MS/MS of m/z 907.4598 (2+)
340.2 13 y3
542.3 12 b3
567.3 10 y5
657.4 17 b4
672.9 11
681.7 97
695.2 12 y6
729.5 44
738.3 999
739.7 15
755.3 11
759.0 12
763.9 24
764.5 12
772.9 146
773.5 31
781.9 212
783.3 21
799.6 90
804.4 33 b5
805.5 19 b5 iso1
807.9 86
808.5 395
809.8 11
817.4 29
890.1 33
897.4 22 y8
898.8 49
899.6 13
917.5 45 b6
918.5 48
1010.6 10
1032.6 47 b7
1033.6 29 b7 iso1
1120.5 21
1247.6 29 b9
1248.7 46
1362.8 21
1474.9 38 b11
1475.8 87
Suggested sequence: (tmt)-LAQDFLDSQNLSAY - 90%
PTMs: a TMT 6/10/11-plex tag on the N-terminus; Elemental formula: C78[13C]4H125N18[15N]O27; Calculated monoisotopic mass: 1812.9097 Da; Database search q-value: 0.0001; Order not fixed by the main ion series: L1-Q3, N10-L11, S12-Y14

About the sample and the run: The biological source of the sample is Rattus norvegicus. Sample details: strain: Han Wistar (RjHan:WI); time: 12 weeks on diet; diet: CDAA and CSAA animals mixed in one TMT plex. Digestion was done with trypsin. How were the spectra acquired? On Orbitrap Fusion Lumos, using CID. Expect fragment mass errors of up to 0.5 m/z.